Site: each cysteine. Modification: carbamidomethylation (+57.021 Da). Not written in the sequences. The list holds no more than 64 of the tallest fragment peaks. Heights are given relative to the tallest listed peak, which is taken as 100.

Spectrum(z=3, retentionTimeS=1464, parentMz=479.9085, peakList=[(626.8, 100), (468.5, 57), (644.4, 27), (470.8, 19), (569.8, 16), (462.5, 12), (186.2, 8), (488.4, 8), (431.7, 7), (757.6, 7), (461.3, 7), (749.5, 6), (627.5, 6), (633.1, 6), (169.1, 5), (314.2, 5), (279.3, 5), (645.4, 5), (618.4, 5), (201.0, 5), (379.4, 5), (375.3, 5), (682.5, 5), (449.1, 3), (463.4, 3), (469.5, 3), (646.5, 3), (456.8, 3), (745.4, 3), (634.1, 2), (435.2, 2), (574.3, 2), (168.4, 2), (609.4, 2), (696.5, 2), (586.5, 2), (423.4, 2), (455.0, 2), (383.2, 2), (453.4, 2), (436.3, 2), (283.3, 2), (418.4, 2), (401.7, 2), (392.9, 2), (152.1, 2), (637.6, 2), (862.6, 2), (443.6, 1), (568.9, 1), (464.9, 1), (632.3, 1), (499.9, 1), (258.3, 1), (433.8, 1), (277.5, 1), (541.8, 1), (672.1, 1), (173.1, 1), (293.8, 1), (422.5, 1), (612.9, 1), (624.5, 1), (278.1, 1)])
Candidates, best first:
1. GQNYIIYHASSGK 0.99
Molecular formula: C64H96N18O20
Precursor mass error: -0.8 ppm
Intensity explained: 39%
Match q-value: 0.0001
Annotation: {"586.5": "y6", "749.5": "y7", "375.3": "y7²⁺", "431.7": "y8²⁺", "488.4": "y9²⁺", "569.8": "y10²⁺", "626.8": "y11²⁺", "186.2": "b2", "574.3": "b10²⁺", "169.1": "b2-NH3"}

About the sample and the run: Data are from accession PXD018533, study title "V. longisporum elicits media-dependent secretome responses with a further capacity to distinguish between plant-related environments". Source species: Verticillium longisporum. Proteins were digested with trypsin. Instrument: LTQ Orbitrap Velos; fragmentation: CID. MS2 resolution: low (0.5 m/z tolerance).